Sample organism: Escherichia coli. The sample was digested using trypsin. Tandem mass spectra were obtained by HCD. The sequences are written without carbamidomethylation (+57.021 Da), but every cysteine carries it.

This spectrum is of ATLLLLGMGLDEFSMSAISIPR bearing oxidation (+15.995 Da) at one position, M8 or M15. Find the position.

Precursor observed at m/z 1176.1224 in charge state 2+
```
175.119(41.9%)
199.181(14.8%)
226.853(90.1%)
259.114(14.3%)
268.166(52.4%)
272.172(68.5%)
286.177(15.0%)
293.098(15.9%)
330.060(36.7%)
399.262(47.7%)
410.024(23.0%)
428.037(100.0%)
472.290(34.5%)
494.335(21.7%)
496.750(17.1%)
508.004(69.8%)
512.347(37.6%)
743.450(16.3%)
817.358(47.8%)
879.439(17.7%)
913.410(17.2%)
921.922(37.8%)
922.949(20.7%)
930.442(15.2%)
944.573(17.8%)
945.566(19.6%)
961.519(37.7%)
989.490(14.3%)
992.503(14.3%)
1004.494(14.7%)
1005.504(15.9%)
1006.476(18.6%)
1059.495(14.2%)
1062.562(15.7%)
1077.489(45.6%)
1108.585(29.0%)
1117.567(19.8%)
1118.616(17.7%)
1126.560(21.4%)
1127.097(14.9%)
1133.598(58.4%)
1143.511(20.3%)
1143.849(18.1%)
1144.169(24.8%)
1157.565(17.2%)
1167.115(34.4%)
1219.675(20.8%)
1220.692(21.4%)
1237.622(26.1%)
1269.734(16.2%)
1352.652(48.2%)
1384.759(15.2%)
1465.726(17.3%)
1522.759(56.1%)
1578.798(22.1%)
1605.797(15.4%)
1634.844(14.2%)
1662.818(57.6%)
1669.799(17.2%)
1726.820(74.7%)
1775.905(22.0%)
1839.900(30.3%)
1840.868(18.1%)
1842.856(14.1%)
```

y9 at 961.519, y12 at 1352.652 and y14 at 1522.759 can be matched with the modification on M8, but not with it on M15. The peptide is ATLLLLGM[+15.9949]GLDEFSMSAISIPR; the site is M8.

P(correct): 0.99
Fragment annotation:
  175.119 y1
  268.166 b3-H2O
  272.172 y2
  286.177 b3
  399.262 b4
  472.290 y4
  494.335 b5-H2O
  512.347 b5
  743.450 y7
  961.519 y9
  1108.585 y10
  1167.115 prec-H2O++
  1237.622 y11
  1352.652 y12
  1465.726 y13
  1522.759 y14
  1605.797 y15-CH4SO
  1662.818 y16-CH4SO
  1669.799 y15
  1726.820 y16
  1775.905 y17-CH4SO
  1839.900 y17